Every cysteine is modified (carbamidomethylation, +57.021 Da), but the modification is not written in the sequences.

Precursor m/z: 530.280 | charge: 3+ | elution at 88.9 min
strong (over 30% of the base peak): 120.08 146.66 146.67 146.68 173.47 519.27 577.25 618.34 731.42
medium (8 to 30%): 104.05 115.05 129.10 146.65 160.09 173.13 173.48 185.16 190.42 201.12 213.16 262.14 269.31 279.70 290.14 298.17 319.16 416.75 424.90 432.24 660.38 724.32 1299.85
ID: SDPSILGGMIVSIGDK
Certainty: fairly high
Alternatives: nothing close
Modifications: none
Elemental formula: C68H117N17O24S
Matched intensity: 31%
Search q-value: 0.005
Protein match: ATP synthase peripheral stalk subunit OSCP, mitochondrial (ROHU_018661, A0A498NAQ8)
Protein positions: 174-189
Organism: Labeo rohita
Order not shown by the fragments: S1-M9, D15-K16
Assigned peaks: 618.34 y6, 519.27 y5, 731.42 y7, 432.24 y4, 319.16 y3, 129.10 y1-18, 298.17 int(PSI), 262.14 y2, 104.05 imm M

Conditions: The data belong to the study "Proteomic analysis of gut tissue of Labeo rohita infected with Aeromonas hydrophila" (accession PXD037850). Organism(s): Labeo rohita. Conditions of this sample: material: intestine tissue; treatment: vehicle (PBS injection); time: 48 hours post infection. Proteolysis: trypsin. Recorded with HCD fragmentation (instrument: Orbitrap Fusion).